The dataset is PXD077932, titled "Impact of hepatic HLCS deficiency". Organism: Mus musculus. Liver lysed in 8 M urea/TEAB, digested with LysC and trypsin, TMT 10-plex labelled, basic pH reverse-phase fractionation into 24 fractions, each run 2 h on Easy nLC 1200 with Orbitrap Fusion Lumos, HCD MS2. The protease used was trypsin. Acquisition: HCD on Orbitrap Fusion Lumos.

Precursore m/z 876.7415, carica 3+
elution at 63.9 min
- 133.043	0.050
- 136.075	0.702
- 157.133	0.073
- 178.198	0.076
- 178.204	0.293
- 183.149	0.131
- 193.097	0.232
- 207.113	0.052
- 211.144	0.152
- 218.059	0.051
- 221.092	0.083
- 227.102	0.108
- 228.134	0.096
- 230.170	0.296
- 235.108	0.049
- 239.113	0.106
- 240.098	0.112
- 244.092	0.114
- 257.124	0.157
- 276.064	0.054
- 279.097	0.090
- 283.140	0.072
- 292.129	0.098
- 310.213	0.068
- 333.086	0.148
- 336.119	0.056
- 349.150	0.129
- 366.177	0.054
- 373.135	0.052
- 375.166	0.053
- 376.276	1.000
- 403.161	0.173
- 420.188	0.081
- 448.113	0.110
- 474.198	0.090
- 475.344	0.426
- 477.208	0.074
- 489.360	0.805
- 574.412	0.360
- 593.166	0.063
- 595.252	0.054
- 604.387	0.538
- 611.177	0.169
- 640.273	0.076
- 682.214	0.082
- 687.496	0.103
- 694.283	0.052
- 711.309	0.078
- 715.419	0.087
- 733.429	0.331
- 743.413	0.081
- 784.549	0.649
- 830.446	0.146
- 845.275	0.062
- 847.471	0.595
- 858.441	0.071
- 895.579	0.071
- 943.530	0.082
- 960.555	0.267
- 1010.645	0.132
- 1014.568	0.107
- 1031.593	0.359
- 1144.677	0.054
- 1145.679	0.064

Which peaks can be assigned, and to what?
133.043 = C(cam) immonium, 136.075 = Y immonium, 193.097 = a(2), 207.113 = YA-CO internal, 218.059 = GC[Carbamidomethyl] internal, 221.092 = b(2), 228.134 = LN internal, 230.170 = cleaved tag, 235.108 = YA internal, 244.092 = NE internal, 257.124 = QQ internal, 276.064 = C[Carbamidomethyl]D internal, 279.097 = YD internal, 292.129 = YQ internal, 333.086 = DGC[Carbamidomethyl] internal, 336.119 = YDG internal, 349.150 = b(3), 376.276 = y(1), 420.188 = YQQ internal, 448.113 = DGC[Carbamidomethyl]D internal, 477.208 = b(4), 489.360 = y(2), 604.387 = y(3), 640.273 = b(5), 694.283 = b(6)-NH3, 711.309 = b(6), 715.419 = y(4)-H2O, 733.429 = y(4), 830.446 = y(5)-NH3, 847.471 = y(5), 943.530 = y(6)-NH3, 960.555 = y(6), 1014.568 = y(7)-NH3, 1031.593 = y(7), 1144.677 = y(8), 1145.679 = y(8) 13C

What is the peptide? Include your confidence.
GYQQYAYDGC[Carbamidomethyl]DYIALNEDLK[TMT6plex]
Assignment confidence: 0.99

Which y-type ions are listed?
y1, y2, y3, y4, y5, y6, y7 and y8.

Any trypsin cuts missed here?
Missed cleavages: none.

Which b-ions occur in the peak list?
b2, b3, b4, b5 and b6.